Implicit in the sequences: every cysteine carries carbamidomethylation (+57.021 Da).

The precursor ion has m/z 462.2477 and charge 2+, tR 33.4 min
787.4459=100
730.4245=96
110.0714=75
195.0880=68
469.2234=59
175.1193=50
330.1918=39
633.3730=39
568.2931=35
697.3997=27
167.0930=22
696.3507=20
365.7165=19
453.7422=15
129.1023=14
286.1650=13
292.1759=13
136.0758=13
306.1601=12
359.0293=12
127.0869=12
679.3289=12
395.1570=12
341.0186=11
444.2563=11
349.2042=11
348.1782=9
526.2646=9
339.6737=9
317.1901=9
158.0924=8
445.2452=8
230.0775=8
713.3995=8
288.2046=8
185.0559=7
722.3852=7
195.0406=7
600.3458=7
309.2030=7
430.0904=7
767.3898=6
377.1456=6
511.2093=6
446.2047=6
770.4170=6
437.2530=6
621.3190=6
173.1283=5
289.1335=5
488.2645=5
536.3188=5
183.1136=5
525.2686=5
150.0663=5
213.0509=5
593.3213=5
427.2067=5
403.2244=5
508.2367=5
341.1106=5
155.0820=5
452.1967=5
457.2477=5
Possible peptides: {"RMGYLQR": "90%"}
Calculated monoisotopic mass: 922.4807 Da
Precursor mass error: +0.2 ppm
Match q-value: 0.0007
Protein match: 3-oxoacyl-[acyl-carrier-protein] synthase 2 (kasB, P9WQD7)
Protein positions: 78-84
Neutral mass: 922.481 Da
Order not shown by the fragments: M2-Y4
Fragment assignments:
imm(Y) 136.0758
y1-NH3 158.0924
y1 175.1193
precursor-NH3^2 453.7422
b4 508.2367
a5 593.3213
b5 621.3190
y6 767.3898
Likely co-fragmented peptide: HGPPVYVR [z=2] - b2 195.0880, y3 437.2530, b5 488.2645, y4 536.3188, y5 633.3730, y6 730.4245, y7 787.4459

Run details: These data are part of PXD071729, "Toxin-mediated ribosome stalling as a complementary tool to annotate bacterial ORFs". Origin (species): Mycobacterium tuberculosis H37Rv. Proteolysis was carried out with trypsin. Data were collected on Orbitrap Eclipse.